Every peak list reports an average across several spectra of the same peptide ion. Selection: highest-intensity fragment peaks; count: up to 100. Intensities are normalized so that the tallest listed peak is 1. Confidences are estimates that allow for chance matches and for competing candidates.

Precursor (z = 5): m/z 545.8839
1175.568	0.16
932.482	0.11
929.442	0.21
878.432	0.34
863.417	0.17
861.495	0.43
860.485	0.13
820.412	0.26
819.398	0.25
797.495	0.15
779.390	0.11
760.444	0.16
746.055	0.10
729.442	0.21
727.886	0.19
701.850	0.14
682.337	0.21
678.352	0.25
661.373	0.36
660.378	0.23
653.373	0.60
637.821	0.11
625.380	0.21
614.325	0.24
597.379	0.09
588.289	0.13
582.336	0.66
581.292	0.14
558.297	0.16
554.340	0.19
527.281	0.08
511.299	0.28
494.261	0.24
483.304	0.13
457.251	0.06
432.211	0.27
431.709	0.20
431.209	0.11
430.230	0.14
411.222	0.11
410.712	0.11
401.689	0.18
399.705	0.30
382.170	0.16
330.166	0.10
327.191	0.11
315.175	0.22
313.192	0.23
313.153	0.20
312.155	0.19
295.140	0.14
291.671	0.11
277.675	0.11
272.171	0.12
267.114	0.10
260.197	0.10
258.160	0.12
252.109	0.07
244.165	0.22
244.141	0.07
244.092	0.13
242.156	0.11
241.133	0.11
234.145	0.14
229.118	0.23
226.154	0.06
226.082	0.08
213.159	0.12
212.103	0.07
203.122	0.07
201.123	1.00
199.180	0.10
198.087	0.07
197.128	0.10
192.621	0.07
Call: SRAPVAAPSQSVATGAVNEIHTSPYSK
Estimated confidence: 0.99
PTMs: none; Chemical formula: C117H189N35O40; Theoretical neutral mass: 2724.3831 Da; Protein match: Sulfite reductase [NADPH] flavoprotein alpha-component (cysJ, P38038); Residues: 207-233; Residues whose order the peaks leave open: S1-R2, P4-V5, P8-T14, G15-A16, N18-E19, P24-Y25, S26-K27
Ion assignments: {"234.15": "y2", "244.14": "b2", "291.67": "b6^2", "295.14": "int(PSQ-H2O)", "313.15": "int(PSQ)", "315.18": "b3", "327.19": "b7^2", "401.69": "y7-NH3^2", "483.30": "a5", "494.26": "y4", "511.30": "b5", "554.34": "a6", "581.29": "y5", "582.34": "b6", "588.29": "y10^2", "625.38": "a7", "637.82": "y11^2", "653.37": "b7", "682.34": "y6", "701.85": "y13^2", "819.40": "y7", "820.41": "y7+i", "932.48": "y8", "1175.57": "y10"}

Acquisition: Source species: Escherichia coli. Fragmentation was carried out by HCD.